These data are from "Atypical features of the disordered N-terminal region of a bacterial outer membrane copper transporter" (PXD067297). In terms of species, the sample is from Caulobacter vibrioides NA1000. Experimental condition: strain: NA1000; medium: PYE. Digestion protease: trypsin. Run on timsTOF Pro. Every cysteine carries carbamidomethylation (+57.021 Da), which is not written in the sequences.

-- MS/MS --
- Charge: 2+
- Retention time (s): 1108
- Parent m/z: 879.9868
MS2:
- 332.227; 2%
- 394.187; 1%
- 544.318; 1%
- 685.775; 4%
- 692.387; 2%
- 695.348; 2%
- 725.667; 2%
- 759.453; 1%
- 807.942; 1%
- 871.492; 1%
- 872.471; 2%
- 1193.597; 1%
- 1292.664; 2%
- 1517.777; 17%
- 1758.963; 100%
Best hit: IKPQVHHVEFPDGKK
Assignment confidence: highly likely, 90%
Lower-ranked matches: none found
Mods: none
Formula: C81H127N23O21
Calculated monoisotopic mass: 1757.9577 Da
Precursor error: +0.8 ppm
Cleavages seen: 4 of 14
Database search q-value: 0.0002
Source protein: Adenosylhomocysteinase (ahcY, Q9ABH0)
Protein positions: 352-366
Observed mass: 1757.959 Da
Identified fragments:
- y3, 332.23
- y10, 1193.60
- y11, 1292.66
- y13, 1517.78
- p, 1758.96